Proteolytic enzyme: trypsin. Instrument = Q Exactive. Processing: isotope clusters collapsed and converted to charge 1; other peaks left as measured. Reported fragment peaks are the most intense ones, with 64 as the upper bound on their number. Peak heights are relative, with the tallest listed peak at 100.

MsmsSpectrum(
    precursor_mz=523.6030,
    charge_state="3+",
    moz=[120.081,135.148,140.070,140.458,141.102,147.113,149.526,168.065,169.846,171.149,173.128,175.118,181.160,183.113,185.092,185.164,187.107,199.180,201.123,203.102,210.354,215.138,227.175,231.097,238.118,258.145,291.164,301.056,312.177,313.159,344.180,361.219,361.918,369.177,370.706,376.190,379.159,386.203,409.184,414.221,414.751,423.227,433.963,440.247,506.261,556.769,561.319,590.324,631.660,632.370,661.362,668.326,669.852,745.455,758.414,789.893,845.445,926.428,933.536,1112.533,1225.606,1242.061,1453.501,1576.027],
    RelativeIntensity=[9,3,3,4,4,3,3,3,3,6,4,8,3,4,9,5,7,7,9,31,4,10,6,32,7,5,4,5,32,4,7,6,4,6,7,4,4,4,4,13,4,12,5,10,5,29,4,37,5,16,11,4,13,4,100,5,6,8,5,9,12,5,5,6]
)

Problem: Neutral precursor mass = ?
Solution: 1567.787 Da, from (m/z − 1.00728) × 3.

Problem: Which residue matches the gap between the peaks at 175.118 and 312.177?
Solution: Delta = 137.059; match: histidine (H) (residue mass 137.059).

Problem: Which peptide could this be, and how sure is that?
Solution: TELLSVEEQIDHR
Assignment confidence: very strong, 99%

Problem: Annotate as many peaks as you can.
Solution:
175.118,y1
203.102,a2
231.097,b2
312.177,y2
344.180,b3
556.769,y9++
669.852,y11++
926.428,y7
1112.533,y9
1225.606,y10

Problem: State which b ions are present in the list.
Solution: b2 and b3.

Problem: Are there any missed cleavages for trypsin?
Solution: Zero.